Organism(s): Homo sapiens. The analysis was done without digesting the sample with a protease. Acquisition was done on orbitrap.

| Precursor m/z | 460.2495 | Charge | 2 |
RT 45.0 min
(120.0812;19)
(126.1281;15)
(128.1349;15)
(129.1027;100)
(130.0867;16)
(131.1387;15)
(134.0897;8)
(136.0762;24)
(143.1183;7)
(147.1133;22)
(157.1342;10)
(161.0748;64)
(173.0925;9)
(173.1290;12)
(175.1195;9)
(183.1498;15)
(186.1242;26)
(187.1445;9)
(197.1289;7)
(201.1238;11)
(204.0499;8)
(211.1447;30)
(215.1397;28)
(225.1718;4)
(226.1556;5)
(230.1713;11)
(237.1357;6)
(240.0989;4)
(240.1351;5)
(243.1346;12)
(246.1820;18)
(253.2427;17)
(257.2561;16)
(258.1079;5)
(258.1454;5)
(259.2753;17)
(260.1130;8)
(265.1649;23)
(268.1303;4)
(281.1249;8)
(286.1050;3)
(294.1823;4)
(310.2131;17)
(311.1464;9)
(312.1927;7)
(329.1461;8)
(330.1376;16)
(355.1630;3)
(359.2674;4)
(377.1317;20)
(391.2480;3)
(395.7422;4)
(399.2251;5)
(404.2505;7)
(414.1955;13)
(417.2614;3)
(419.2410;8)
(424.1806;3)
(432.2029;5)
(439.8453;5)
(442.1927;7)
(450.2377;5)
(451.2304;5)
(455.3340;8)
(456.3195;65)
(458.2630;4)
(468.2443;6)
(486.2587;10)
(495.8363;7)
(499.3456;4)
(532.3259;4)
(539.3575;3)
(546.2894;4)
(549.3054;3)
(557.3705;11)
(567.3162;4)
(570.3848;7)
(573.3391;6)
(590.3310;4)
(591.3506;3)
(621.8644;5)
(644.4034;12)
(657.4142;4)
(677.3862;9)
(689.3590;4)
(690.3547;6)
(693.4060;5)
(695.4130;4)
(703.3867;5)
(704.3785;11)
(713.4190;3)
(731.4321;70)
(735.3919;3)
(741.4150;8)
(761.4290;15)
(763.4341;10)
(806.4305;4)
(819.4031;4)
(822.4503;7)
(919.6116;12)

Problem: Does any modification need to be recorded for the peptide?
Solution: No, none to report.

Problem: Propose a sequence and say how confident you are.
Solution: GMSSTPLVK, secure

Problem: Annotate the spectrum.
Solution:
ion	m/z
y1-H2O+	129.1027
y1-NH3+	130.0867
y1+	147.1133
a2+	161.0748
y2+	246.1820
internal TPL-H2O	294.1823
internal PLV	310.2131
internal TPL	312.1927
y3+	359.2674
internal STPL	399.2251
y4+	456.3195
y5-H2O+	539.3575
y5+	557.3705
y6+	644.4034
y7-H2O+	713.4190
y7+	731.4321